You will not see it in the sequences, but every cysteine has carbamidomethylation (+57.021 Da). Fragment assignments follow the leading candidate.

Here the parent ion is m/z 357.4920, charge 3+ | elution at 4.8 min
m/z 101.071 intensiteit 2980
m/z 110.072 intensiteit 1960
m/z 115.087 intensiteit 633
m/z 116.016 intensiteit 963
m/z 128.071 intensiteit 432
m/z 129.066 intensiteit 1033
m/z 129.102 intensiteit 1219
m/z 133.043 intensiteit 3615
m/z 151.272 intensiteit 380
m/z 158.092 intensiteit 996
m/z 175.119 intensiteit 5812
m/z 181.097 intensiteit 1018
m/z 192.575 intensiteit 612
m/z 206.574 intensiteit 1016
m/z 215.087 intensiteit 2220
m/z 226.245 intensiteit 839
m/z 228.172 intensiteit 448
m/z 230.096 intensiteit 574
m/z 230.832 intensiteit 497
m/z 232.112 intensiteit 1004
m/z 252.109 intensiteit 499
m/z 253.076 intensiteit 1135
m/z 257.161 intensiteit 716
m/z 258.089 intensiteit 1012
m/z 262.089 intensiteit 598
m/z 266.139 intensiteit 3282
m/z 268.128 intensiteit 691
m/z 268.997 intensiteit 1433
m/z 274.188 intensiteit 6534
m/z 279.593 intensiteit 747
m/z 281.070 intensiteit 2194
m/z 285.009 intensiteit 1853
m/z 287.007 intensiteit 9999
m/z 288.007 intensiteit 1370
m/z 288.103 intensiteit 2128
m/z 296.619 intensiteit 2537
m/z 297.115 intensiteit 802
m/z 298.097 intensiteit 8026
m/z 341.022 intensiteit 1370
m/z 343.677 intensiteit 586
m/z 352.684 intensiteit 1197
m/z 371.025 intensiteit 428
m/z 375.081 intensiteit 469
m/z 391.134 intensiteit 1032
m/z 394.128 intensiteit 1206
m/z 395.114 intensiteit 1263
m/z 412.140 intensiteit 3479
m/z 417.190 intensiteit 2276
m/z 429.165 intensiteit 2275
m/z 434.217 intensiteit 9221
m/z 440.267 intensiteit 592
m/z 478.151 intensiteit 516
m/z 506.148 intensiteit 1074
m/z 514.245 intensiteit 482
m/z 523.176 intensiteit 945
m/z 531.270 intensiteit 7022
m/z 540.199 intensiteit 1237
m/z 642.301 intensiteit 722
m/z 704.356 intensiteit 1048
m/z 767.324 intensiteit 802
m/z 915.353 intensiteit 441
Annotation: y3 = 434.217, b2 = 298.097, y4 = 531.270, y2 = 274.188, y1 = 175.119, a1 = 133.043, b3 = 412.140, y4++ = 266.139, immonium Q = 101.071, y3-NH3 = 417.190, immonium H = 110.072, b3-NH3 = 395.114, b4 = 540.199, b3-H2O = 394.128, b3++ = 206.574, internal PC = 258.089, y1-NH3 = 158.092, b4-NH3 = 523.176, y5-NH3 = 642.301, y2-NH3 = 257.161, b4-NH3++ = 262.089, internal PC-CO = 230.096, internal HN = 252.109, y4-NH3 = 514.245
Shortlist:
- CHNQPCVR: confident, 99%
PTMs: only the fixed ones | Molecular formula: C41H67N17O13S2 | Error: -0.4 ppm | Cleavages seen: 6 of 7 | Observed mass: 1069.454 Da | Order taken from the database: C1-H2

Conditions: Enzymatic digestion was performed using trypsin. Note that the instrument was Orbitrap Exploris 480.